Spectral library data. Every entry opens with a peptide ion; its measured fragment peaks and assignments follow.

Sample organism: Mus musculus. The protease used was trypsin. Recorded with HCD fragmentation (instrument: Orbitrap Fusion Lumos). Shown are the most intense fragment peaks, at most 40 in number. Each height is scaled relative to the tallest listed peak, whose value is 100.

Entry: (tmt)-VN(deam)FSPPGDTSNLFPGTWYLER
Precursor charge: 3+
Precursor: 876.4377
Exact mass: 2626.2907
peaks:
120.08 → 9 (imm(F))
155.08 → 4 (int PG)
175.12 → 11 (y1)
178.20 → 6
178.21 → 7
230.17 → 11 (whole tag)
256.13 → 6 (int PGT)
270.11 → 4 (int PGD)
301.24 → 5 (a1)
329.24 → 12 (b1)
367.16 → 15 (int PPGD)
443.28 → 5
444.27 → 39 (b2)
450.20 → 4
573.29 → 4
577.28 → 4
580.31 → 8 (y4)
590.35 → 7
591.33 → 17 (b3)
650.37 → 7 (a4)
651.27 → 4
659.37 → 6
660.36 → 15 (b4-H2O)
669.28 → 7
670.27 → 4
677.38 → 20
678.37 → 49 (b4)
730.37 → 4
766.39 → 8 (y5)
867.44 → 6 (y6)
924.46 → 17 (y7)
929.49 → 6 (b7)
1004.49 → 5 (y8-NH3)
1021.51 → 100 (y8)
1043.53 → 4
1044.52 → 14 (b8)
1168.58 → 29 (y9)
1214.59 → 5 (b10-H2O)
1281.66 → 7 (y10)
1346.64 → 10 (b11)
Probability correct: 0.95